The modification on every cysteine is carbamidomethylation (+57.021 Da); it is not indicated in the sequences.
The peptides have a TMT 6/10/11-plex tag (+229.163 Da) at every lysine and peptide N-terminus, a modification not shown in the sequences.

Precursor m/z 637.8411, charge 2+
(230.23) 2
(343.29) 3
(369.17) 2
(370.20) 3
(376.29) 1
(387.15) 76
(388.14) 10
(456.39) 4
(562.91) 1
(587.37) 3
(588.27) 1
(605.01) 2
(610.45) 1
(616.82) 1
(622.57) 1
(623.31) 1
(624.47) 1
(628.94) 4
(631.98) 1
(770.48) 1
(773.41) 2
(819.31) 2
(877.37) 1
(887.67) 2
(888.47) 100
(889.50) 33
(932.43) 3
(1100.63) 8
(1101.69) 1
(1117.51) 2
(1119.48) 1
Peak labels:
- 888.47: b5
- 387.15: y3
- 889.50: b5 M+1
- 388.14: y3 M+1
- 1100.63: b7
- 456.39: b2
- 628.94: p-H2O^2
- 343.29: b1
- 587.37: b3
- 932.43: y7
- 370.20: y3-NH3
- 819.31: y6
- 773.41: b4
- 1101.69: b7 M+1
- 588.27: b3 M+1
Sequences that fit:
1. LIMWDPDR	high, 99%
Mods: only the fixed ones
Molecular formula: C55[13C]4H92N13[15N]O15S
Theoretical neutral mass: 1273.6692 Da
Matched intensity: 91%
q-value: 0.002
Protein match: MAGUK p55 subfamily member 2 (MPP2, Q14168)
Precursor neutral mass: 1273.668 Da
Order not shown by the fragments: P6-D7

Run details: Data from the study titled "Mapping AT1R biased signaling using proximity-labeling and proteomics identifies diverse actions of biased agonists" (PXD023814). Sample source (organism): Homo sapiens. Sample details: material: cells (streptavidin-enriched proximity-labeled proteins); genotype: doxycycline-inducible AT1R-APEX overexpression; extract: biotin-streptavidin enrichment; method: TMT multiplexed labeling, Orbitrap. The digestion used trypsin. Which fragmentation method? CID. Fragment tolerance: 0.5 m/z.